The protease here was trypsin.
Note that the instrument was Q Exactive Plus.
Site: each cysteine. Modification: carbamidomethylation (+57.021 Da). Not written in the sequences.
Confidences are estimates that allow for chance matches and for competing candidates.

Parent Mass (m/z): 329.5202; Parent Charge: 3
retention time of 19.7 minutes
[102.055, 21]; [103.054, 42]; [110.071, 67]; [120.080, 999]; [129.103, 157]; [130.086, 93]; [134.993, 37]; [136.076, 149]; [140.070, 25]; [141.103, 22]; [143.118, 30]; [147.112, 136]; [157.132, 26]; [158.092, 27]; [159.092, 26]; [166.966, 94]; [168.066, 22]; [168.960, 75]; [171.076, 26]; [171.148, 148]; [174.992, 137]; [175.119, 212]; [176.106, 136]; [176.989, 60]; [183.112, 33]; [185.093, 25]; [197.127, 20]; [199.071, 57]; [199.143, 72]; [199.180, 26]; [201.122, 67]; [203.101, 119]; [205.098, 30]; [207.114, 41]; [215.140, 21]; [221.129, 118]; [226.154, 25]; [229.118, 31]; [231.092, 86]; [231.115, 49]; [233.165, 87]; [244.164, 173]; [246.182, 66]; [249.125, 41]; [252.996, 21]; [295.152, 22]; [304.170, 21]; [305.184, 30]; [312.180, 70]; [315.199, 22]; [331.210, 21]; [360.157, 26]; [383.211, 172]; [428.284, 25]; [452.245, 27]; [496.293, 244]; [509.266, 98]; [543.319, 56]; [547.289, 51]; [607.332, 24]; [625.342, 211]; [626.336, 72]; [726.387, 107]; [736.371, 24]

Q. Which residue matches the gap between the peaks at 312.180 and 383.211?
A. The peaks are 71.031 apart, matching alanine (A) with residue mass 71.037.

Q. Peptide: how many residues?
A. 8 amino acid residues.

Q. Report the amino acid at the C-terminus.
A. Arginine, i.e. R.

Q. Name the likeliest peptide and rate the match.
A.
1. IFTELAHR (secure)

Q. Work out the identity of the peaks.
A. 102.055 Imm-E | 110.071 Imm-H | 120.080 Imm-F | 158.092 y1-NH3 | 175.119 y1 | 221.129 internal FT-CO | 233.165 a2 | 249.125 internal FT | 295.152 y2-NH3 | 304.170 y5-H2O++ | 312.180 y2 | 383.211 y3 | 496.293 y4 | 607.332 y5-H2O | 625.342 y5 | 726.387 y6